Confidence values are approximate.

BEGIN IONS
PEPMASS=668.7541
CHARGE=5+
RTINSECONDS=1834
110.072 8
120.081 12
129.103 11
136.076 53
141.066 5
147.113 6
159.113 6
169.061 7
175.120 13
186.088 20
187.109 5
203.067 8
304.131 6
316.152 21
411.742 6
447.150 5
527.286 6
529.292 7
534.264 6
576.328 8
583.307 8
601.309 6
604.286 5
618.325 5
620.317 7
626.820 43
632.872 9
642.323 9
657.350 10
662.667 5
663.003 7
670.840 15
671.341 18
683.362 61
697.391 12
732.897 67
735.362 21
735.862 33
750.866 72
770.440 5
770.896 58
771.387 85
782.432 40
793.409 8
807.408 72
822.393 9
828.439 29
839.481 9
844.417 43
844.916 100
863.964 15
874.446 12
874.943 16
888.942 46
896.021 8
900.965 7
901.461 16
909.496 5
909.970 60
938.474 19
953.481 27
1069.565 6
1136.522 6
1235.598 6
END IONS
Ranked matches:
1. LRGEGEPGIHGGPAGDLYVVISVEDDKTFRR (90%)
Mods: none
Monoisotopic mass: 3338.7008 Da
Mass error: +10.0 ppm
Intensity explained: 43%
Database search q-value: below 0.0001
Order not fixed by the main ion series: L1-E6, P7-D16, V23-R30
Peak labels: 110.072 [imm H], 120.081 [imm F], 136.076 [imm Y], 159.113 [internal-SV-CO], 175.120 [y1], 187.109 [internal-SV], 316.152 [internal-SVE], 583.307 [y9^2], 620.317 [b13-H2O^2], 626.820 [y10^2], 642.323 [b6], 683.362 [y11^2], 732.897 [y12^2], 750.866 [b16^2], 782.432 [y13^2], 807.408 [b17^2], 863.964 [y14^2], 888.942 [b18^2], 938.474 [b19^2], 1235.598 [y10-NH3]

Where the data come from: Species in the dataset: Nitratidesulfovibrio vulgaris str. Hildenborough and Methanococcus maripaludis S2. Sample details: material: whole cells; medium: CCMA medium, anaerobic, 37 °C; time: stationary phase. Digestion protease: trypsin. Fragmentation: HCD; instrument: Orbitrap Exploris 480.